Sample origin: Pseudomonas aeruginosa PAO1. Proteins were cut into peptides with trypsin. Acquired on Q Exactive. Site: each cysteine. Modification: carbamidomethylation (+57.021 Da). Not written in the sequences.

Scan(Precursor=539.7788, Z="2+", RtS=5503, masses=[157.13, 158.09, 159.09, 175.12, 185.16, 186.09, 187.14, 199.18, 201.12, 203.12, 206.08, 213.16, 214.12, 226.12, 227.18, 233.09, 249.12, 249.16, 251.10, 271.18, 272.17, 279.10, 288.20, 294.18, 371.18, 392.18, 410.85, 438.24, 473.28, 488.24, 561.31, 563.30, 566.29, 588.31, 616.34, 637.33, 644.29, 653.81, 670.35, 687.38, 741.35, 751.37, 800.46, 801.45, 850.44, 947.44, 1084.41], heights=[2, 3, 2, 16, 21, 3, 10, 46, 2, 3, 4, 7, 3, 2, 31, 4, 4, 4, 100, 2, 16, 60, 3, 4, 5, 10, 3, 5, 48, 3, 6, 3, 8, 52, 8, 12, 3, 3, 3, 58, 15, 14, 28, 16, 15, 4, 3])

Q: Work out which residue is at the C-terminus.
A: Arginine, i.e. R.

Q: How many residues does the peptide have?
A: Length: 9 residues.

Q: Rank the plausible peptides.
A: DYLVDGQLR
P(correct): 99%

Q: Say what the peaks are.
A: 158.09 (y1-NH3); 175.12 (y1); 185.16 (int. LV-CO); 186.09 (int. GQ); 213.16 (int. LV); 251.10 (a2); 271.18 (y2-NH3); 279.10 (b2); 288.20 (y2); 392.18 (b3); 473.28 (y4); 588.31 (y5); 670.35 (y6-NH3); 687.38 (y6); 800.46 (y7)
Looks chimeric with: LLVNAGAGSFK, 2+, precursor 538.81. Ions: 227.18 (b2); 294.18 (y2); 438.24 (y4); 566.29 (y6); 637.33 (y7); 751.37 (y8); 850.44 (y9)